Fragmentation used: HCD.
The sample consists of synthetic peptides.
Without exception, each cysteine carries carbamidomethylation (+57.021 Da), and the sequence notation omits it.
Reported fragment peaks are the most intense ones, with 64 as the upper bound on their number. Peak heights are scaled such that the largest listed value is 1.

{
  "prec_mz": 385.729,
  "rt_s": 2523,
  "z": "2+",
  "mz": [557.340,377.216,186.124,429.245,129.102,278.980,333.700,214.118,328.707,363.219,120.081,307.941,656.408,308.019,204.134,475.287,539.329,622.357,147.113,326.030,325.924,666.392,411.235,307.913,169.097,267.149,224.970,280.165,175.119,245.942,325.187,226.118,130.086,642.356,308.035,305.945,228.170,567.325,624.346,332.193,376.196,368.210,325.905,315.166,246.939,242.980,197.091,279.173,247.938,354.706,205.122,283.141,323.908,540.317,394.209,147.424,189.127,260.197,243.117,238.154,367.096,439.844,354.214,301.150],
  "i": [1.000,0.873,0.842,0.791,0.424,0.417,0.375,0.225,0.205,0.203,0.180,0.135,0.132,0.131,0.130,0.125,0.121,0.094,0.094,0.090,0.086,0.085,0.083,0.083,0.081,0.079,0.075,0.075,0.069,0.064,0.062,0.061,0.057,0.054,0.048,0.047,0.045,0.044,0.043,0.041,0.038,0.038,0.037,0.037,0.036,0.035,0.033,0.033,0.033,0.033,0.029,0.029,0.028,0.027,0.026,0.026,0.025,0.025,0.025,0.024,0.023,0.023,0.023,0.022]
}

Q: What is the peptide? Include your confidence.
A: NVKPQGK
Certainty: very strong

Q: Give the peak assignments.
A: 557.340 y_5, 377.216 precursor-NH3 2+, 186.124 a_2, 429.245 y_4, 129.102 y_1-H2O, 214.118 b_2, 328.707 y_6 2+, 656.408 y_6, 204.134 y_2, 539.329 a_5, 147.113 y_1, 411.235 y_4-H2O, 325.187 b_3-NH3, 226.118 int. PQ, 130.086 y_1-NH3, 228.170 int. VK, 567.325 b_5, 624.346 b_6, 332.193 y_3, 315.166 y_3-NH3, 197.091 b_2-NH3, 279.173 y_5 2+, 283.141 int. PQG, 540.317 y_5-NH3, 354.214 int. KPQ

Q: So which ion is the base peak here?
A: m/z 557.340 = y_5; the last 5 residues (KPQGK), charge 1+.

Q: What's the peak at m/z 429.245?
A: At m/z 429.245: y_4, corresponding to the last 4 residues (PQGK), charge 1+.

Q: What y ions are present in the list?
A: y1, y2, y3, y4, y5 and y6.